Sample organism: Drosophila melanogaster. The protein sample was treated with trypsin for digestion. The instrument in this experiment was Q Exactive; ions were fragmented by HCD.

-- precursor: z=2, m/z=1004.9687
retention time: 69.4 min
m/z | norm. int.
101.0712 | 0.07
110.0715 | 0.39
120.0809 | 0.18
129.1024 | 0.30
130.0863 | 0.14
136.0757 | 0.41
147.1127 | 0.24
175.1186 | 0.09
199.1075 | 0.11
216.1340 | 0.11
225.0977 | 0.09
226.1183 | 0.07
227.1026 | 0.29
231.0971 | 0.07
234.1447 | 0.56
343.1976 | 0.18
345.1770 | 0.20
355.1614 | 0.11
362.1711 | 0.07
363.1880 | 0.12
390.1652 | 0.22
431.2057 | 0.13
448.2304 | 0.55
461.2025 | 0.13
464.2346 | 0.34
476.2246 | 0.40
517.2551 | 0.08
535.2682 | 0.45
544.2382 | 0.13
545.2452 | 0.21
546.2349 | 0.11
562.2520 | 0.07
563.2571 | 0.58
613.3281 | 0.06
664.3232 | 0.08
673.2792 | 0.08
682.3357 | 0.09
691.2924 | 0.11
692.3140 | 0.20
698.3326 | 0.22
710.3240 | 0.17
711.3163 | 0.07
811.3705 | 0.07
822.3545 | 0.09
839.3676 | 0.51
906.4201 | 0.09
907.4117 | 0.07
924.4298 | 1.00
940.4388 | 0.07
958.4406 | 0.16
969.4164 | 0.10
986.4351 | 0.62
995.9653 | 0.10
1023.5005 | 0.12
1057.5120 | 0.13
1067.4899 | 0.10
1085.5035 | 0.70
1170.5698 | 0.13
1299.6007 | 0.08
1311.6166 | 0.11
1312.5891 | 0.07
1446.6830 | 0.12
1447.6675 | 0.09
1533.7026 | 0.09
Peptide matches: {"[-17.0265]-QLNHSFEFVPEYATESK": "almost certain, 99%"}
Modifications: cyclisation to pyroglutamate on the N-terminus
Monoisotopic mass: 2007.9214 Da
Error: +0.7 ppm
Share of listed intensity explained: 88%
Bond coverage: 12 of 16
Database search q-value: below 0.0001
Order not shown by the fragments: Q1-H4, P10-E11
Annotation: imm(Q) (101.0712), imm(H) (110.0715), imm(F) (120.0809), y1-18 (129.1024), y1-17 (130.0863), imm(Y) (136.0757), y1 (147.1127), internal-PE-28 (199.1075), y2-18 (216.1340), internal-HS (225.0977), internal-PE (227.1026), internal-TE (231.0971), y2 (234.1447), y3-18 (345.1770), y3 (363.1880), internal-PEY (390.1652), a4 (448.2304), internal-PEYA (461.2025), y4 (464.2346), b4 (476.2246), y5 (535.2682), b5-18 (545.2452), b5-17 (546.2349), internal-PEYAT (562.2520), b5 (563.2571), internal-PEYATE (691.2924), b6-18 (692.3140), y6 (698.3326), b6 (710.3240), a7 (811.3705), b7 (839.3676), y8-18 (906.4201), y8-17 (907.4117), y8 (924.4298), y16-18^2+ (940.4388), a8 (958.4406), b8-17 (969.4164), b8 (986.4351), parent-18^2+ (995.9653), y9 (1023.5005), a9 (1057.5120), b9-18 (1067.4899), b9 (1085.5035), y10 (1170.5698), y11 (1299.6007), y12 (1446.6830), y13 (1533.7026)